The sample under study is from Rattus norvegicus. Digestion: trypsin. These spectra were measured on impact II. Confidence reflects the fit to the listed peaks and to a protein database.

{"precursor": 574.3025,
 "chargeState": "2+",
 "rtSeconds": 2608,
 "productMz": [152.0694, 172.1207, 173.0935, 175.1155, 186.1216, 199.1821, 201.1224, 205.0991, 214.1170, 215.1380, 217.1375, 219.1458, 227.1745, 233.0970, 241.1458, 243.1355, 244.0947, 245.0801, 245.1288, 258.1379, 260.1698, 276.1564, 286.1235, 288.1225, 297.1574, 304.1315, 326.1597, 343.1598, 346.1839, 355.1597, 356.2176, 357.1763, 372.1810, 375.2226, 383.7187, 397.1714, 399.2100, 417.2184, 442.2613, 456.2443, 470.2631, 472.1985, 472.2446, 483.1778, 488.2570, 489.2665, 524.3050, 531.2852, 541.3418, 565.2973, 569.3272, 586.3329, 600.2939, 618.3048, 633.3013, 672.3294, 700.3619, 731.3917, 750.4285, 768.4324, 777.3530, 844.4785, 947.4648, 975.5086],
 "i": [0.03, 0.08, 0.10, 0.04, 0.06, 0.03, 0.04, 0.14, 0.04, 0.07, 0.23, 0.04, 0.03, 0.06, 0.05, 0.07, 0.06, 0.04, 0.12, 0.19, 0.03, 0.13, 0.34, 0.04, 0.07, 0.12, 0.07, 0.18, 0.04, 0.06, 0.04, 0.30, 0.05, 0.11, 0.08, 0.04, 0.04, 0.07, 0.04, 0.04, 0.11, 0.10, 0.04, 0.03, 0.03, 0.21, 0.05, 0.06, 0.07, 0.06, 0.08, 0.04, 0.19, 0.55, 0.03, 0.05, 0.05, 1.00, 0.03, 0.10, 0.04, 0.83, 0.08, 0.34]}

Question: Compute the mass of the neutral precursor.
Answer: Subtract 1.00728 from the m/z and multiply the result by 2: 1146.590 Da.

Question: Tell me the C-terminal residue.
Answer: K, lysine.

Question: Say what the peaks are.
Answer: {"276.1564": "y2+ +EK", "375.2226": "y3+ +V", "489.2665": "y4+ +N", "618.3048": "y5+ +E", "731.3917": "y6+ +I", "844.4785": "y7+ +L", "975.5086": "y8+ +M", "488.2570": "y8++", "173.0935": "b2+ +AT", "304.1315": "b3+ +M", "417.2184": "b4+ +L", "472.2446": "y4-NH3+", "600.2939": "y5-H2O+", "286.1235": "b3-H2O+", "399.2100": "b4-H2O+", "565.2973": "prec-H2O++", "186.1216": "int. NV-CO", "199.1821": "int. LI-CO", "205.0991": "int. TM-CO", "214.1170": "int. NV", "215.1380": "int. IE-CO", "227.1745": "int. LI", "233.0970": "int. TM", "243.1355": "int. IE", "343.1598": "int. ENV", "356.2176": "int. LIE", "357.1763": "int. IEN", "456.2443": "int. IENV", "470.2631": "int. LIEN"}

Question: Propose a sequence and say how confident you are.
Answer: ATMLIENVEK
Confidence: 99%

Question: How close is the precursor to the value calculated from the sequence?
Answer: The calculated m/z equals 574.3050; accordingly, the error equals -4.4 ppm.